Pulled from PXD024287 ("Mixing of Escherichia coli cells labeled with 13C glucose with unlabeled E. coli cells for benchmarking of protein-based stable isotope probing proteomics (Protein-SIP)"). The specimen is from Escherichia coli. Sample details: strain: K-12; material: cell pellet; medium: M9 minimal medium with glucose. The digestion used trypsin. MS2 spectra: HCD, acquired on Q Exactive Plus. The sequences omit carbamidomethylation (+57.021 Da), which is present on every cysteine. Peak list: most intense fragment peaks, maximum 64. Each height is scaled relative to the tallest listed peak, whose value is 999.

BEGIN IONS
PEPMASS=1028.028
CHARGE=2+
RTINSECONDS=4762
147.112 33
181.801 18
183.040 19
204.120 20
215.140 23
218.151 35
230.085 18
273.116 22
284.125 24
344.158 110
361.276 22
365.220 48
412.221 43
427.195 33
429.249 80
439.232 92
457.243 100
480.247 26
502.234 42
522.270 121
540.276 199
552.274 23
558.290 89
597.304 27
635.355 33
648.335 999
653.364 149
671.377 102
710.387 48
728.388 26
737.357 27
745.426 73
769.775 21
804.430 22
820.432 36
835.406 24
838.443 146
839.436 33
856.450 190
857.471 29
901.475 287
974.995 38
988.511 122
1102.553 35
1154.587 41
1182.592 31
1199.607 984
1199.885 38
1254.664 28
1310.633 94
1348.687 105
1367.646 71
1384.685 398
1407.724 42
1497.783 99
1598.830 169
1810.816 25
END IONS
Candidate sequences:
  AGSGALTLGQPNSPGVPADFAK	99%
Modified residues: none
Molecular formula: C90H143N25O30
Calculated monoisotopic mass: 2054.0433 Da
Matched intensity: 87%
Protein: Glutamate-1-semialdehyde 2,1-aminomutase (hemL, Q8X4V5)
Location: 153-174
Peak identities:
147.112  y1
215.140  int LT
218.151  y2
273.116  b4
284.125  int PAD
344.158  b5
365.220  y3
427.195  int QPNS
429.249  a6
439.232  b6-18
457.243  b6
480.247  y4
502.234  int PADFA
540.276  b7-18
558.290  b7
648.335  y6
653.364  b8-18
671.377  b8
710.387  b9-18
728.388  b9
804.430  y8
838.443  b10-18
839.436  b10-17
856.450  b10
901.475  y9
988.511  y10
1102.553  y11
1154.587  b13
1182.592  y12-17
1199.607  y12
1310.633  y13-17
1367.646  y14-17
1384.685  y14
1407.724  b16
1497.783  y15
1598.830  y16